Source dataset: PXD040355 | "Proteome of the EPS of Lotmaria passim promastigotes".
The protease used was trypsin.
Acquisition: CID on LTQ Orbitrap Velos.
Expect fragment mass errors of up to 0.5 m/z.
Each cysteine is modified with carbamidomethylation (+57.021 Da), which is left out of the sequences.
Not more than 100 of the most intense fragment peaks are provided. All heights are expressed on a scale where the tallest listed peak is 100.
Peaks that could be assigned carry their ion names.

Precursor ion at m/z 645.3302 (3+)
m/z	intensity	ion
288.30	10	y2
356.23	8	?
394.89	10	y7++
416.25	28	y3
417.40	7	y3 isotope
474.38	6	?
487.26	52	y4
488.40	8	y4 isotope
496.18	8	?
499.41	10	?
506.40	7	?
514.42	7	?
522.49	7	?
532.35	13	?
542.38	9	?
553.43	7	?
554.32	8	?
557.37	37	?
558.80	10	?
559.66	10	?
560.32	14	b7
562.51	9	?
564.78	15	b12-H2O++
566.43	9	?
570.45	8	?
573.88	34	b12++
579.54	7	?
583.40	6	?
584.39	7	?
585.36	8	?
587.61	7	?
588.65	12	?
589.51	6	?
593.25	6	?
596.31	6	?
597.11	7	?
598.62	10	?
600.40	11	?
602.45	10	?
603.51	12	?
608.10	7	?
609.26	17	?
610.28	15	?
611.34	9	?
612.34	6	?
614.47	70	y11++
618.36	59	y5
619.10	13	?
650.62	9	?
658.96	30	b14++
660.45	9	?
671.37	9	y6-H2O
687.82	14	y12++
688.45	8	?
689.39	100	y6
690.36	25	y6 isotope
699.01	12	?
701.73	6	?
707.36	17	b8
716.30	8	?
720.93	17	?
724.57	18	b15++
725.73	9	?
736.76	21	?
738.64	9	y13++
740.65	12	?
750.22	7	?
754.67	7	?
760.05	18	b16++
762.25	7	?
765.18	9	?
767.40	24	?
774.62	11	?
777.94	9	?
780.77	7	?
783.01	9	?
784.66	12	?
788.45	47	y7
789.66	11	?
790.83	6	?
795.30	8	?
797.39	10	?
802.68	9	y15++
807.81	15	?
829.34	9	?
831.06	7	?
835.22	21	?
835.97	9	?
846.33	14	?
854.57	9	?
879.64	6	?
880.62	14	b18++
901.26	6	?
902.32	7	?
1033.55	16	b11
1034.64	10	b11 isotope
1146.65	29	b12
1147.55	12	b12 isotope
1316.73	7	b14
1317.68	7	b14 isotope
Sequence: SGVSAGTFPNDIVAMAQLR
Estimated confidence: very strong, 99%
Mods: none | Theoretical neutral mass: 1932.9727 Da | Explained intensity: 50% | Backbone bonds with an ion: 12 of 18 | Neutral mass: 1932.969 Da | Stretches of unproven order: S1-S4, A5-G6, P9-D11